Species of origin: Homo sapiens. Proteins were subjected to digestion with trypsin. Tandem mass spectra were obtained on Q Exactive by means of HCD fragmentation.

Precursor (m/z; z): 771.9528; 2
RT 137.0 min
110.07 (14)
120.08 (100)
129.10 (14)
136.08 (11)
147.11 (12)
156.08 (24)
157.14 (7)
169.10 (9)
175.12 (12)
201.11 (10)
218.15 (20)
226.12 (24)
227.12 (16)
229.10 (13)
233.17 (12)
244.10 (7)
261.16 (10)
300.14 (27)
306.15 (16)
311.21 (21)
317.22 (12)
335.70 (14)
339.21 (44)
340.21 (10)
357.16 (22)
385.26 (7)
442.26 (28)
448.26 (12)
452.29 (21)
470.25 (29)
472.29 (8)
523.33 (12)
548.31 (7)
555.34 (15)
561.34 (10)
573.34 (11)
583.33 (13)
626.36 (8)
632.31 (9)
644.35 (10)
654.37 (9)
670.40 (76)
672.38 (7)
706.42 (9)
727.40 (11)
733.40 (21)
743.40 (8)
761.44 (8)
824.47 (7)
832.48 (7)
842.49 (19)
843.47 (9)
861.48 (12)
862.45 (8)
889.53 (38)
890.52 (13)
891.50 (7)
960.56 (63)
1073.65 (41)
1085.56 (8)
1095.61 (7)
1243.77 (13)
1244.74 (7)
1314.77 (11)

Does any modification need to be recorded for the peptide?
None.

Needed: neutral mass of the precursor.
1541.891 Da, the result of (m/z minus 1.00728) times 2.

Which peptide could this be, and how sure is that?
MPAGLIAGASLLMVAK
Estimated confidence: 99%
Could also be: none

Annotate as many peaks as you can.
y1 147.11, y2 218.15, y3 317.22, y4 448.26, y5 561.34, y9 889.53, y10 960.56, y11 1073.65, y13 1243.77, y15^2 706.42, b2 229.10, b3 300.14, b4 357.16, b5 470.25, b6 583.33, b7 654.37, y1-H2O 129.10, a6 555.34, PAGL internal 339.21, PAGLI internal 452.29, PAGLIA internal 523.33